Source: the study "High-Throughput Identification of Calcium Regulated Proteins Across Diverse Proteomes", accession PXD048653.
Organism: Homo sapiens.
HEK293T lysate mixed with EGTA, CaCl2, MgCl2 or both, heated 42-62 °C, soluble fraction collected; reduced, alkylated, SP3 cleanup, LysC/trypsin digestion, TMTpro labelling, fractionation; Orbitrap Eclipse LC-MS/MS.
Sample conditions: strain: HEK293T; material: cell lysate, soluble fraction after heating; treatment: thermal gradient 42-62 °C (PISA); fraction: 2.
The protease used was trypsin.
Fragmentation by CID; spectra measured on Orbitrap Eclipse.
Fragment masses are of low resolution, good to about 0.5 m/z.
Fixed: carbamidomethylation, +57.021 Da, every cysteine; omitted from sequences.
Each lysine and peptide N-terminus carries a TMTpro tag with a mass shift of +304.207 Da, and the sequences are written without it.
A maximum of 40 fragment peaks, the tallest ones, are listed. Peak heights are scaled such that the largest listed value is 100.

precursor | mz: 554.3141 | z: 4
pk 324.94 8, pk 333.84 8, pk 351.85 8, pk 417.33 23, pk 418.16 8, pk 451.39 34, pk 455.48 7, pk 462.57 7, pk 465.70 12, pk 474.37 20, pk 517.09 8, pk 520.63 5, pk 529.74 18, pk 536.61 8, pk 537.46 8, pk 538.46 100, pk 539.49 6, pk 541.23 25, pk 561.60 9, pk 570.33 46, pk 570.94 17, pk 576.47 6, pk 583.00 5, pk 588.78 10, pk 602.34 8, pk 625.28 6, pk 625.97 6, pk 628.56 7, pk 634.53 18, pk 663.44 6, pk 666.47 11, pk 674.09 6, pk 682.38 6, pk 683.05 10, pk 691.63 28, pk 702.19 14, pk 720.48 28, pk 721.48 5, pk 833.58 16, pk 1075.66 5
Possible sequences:
#1 LGTSGLNQPTFQQSK 0.99
Calculated mass: 2213.2301 Da
Error: -1.3 ppm
Cleavages seen: 8 of 14
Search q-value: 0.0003
Protein: CCR4-NOT transcription complex subunit 1 (CNOT1, A5YKK6)
Location: 809-823
Taxon: Homo sapiens
Observed mass: 2213.227 Da
Explained peaks:
mz,ion
538.46,y2 or b8(2+)
570.33,y7(2+)
451.39,y1
691.63,y9(2+)
720.48,b5
417.33,b6(2+)
474.37,b7(2+)
634.53,y8(2+)
833.58,b6
702.19,b11-18(2+)
666.47,y3
561.60,y7-18(2+)
333.84,y3(2+)
628.56,b10-18(2+)
682.38,y9-18(2+)
663.44,b4
576.47,b3
1075.66,b8
721.48,b5 13C